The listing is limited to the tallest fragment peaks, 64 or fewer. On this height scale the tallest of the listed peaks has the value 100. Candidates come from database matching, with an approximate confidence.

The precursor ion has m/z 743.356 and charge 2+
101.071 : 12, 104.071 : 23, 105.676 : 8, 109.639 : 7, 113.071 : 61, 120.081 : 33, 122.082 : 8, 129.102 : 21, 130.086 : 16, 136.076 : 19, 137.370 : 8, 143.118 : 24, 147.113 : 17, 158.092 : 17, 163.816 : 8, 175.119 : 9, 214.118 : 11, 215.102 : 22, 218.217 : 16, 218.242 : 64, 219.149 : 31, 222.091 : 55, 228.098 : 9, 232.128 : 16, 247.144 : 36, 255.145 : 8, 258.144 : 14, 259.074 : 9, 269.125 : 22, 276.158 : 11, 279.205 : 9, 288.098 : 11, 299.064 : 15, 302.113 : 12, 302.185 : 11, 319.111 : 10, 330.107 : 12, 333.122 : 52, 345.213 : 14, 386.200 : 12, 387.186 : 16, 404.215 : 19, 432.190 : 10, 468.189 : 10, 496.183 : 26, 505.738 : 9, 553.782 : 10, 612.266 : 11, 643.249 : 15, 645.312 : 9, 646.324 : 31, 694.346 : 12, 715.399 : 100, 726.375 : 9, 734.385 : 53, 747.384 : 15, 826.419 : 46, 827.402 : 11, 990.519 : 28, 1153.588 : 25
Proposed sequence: [Carbamidomethyl]-M[Oxidation]QYFQPTIQEK 0.75
Measured neutral mass: 1484.697 Da
Fragment assignments: Imm-Q 101.071; Imm-F 120.081; y1-H2O 129.102; y1-NH3 130.086; Imm-Y 136.076; y1 147.113; y2-H2O 258.144; b2-CH4SO 269.125; y2 276.158; b2 333.122; y3-H2O 386.200; y3-NH3 387.186; y3 404.215; b3-CH4SO 432.190; a3 468.189; b3 496.183; b4 643.249; y6 715.399; y7-NH3 826.419; y8 990.519; y9 1153.588

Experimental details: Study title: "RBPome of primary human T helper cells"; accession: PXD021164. The sample was taken from Homo sapiens. Experimental condition: material: induced regulatory CD4+ T cells; treatment: UV crosslinking; extract: oligo-dT RNA interactome capture eluate, RNase treated. Protein digestion was performed with trypsin. Which instrument and fragmentation? Q Exactive HF and HCD.